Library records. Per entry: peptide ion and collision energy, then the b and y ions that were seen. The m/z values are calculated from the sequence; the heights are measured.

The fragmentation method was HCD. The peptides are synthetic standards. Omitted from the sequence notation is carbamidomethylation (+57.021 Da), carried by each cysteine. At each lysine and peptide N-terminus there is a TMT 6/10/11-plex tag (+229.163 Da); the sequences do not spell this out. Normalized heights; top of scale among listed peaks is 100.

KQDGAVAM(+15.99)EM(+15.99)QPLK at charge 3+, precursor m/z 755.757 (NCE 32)
293.710 7 y(3)^2+
294.218 3 b(1)^2+
358.247 2 b(2)^2+
376.276 27 y(1)
415.760 38 b(3)^2+
431.257 2 y(5)^2+
444.271 2 b(4)^2+
479.790 20 b(5)^2+
489.360 9 y(2)
529.324 29 b(6)^2+
564.843 33 b(7)^2+
586.413 100 y(3)
638.360 12 b(8)^2+
702.881 25 b(9)^2+
714.471 12 y(4)
715.487 6 b(2)
776.399 18 b(10)^2+
830.514 9 b(3)
840.428 10 b(11)^2+
861.507 5 y(5)
887.535 2 b(4)
945.497 2 b(13)^2+
958.572 8 b(5)
990.549 9 y(6)
1057.641 12 b(6)
1128.678 11 b(7)
1137.585 2 y(7)
1275.713 2 b(8)
1404.756 2 b(9)
1435.749 1 y(11)

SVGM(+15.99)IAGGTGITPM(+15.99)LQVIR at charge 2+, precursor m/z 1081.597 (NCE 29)
175.119 87 y(1)
288.203 17 y(2)
317.202 96 b(1)
387.271 21 y(3)
416.271 100 b(2)
473.292 55 b(3)
515.330 17 y(4)
620.328 67 b(4)
628.414 18 y(5)
715.395 8 y(14)^2+
733.412 62 b(5)
804.449 81 b(6)
861.470 29 b(7)
872.502 72 y(7)
918.492 15 b(8)
973.550 47 y(8)
1019.539 29 b(9)
1076.561 23 b(10)
1086.634 9 y(9)
1143.655 45 y(10)
1189.645 59 b(11)
1244.703 19 y(11)
1290.693 69 b(12)
1301.725 17 y(12)
1358.746 76 y(13)
1429.783 86 y(14)
1542.867 18 y(15)
1746.924 21 y(17)

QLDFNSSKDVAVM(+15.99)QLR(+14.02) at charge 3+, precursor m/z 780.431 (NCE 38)
120.081 5 imm F
189.135 60 y(1)
302.219 6 y(2)
358.229 55 b(1)
430.277 8 y(3)
471.313 21 b(2)
577.313 2 y(4)
586.340 79 b(3)
659.889 2 y(9)^2+
676.381 5 y(5)
689.890 14 b(8)^2+
703.405 3 y(10)^2+
733.408 18 b(4)
746.921 10 y(11)^2+
747.418 100 y(6)
796.938 34 b(10)^2+
803.943 4 y(12)^2+
832.456 61 b(11)^2+
846.487 17 y(7)
847.451 13 b(5)
877.477 7 y(13)^2+
881.991 31 b(12)^2+
934.483 4 b(6)
934.991 2 y(14)^2+
955.508 5 b(13)^2+
991.533 4 y(15)^2+
1019.538 6 b(14)^2+
1021.515 4 b(7)
1076.080 3 b(15)^2+

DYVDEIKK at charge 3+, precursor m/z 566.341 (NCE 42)
345.197 100 b(1)
367.270 8 y(2)^2+
376.276 75 y(1)
423.812 31 y(3)^2+
488.334 82 y(4)^2+
508.260 60 b(2)
545.847 19 y(5)^2+
595.381 19 y(6)^2+
607.329 28 b(3)
661.374 15 b(7)^2+
676.913 41 y(7)^2+
722.356 100 b(4)
733.534 14 y(2)
846.618 4 y(3)
851.398 56 b(5)
964.482 22 b(6)
975.660 3 y(4)
1090.687 8 y(5)
1189.756 4 y(6)

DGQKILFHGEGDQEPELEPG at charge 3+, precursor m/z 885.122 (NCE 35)
173.092 100 y(2)
345.197 18 b(1)
402.219 2 b(2)
444.271 9 b(4)^2+
500.813 18 b(5)^2+
530.277 4 b(3)
557.355 41 b(6)^2+
630.889 45 b(7)^2+
641.314 2 y(6)
699.419 31 b(8)^2+
727.930 12 b(9)^2+
792.451 20 b(10)^2+
820.962 8 b(11)^2+
878.475 52 b(12)^2+
887.535 14 b(4)
942.504 18 b(13)^2+
1000.619 11 b(5)
1007.026 29 b(14)^2+
1055.552 2 b(15)^2+
1113.703 12 b(6)
1120.073 8 b(16)^2+
1176.615 2 b(17)^2+
1241.137 2 b(18)^2+
1260.772 9 b(7)
1397.831 2 b(8)
1755.943 2 b(12)

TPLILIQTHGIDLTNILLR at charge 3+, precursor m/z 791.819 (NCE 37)
175.119 23 y(1)
288.203 4 y(2)
331.218 35 b(1)
365.235 2 y(6)^2+
401.287 6 y(3)
514.371 5 y(4)
541.355 52 b(3)
623.890 5 b(9)^2+
628.414 6 y(5)
632.872 10 y(11)^2+
652.400 9 b(10)^2+
654.439 100 b(4)
683.396 1 y(12)^2+
708.942 2 b(11)^2+
729.462 12 y(6)
766.456 9 b(12)^2+
767.523 91 b(5)
803.967 1 y(14)^2+
822.998 2 b(13)^2+
842.546 45 y(7)
873.522 1 b(14)^2+
880.607 28 b(6)
930.543 3 b(15)^2+
957.573 31 y(8)
973.594 2 y(17)^2+
987.085 2 b(16)^2+
1008.665 16 b(7)
1070.657 20 y(9)
1109.713 12 b(8)
1127.678 82 y(10)
1264.737 27 y(11)
1365.785 20 y(12)
1493.844 10 y(13)
1606.927 4 y(14)
1720.012 2 y(15)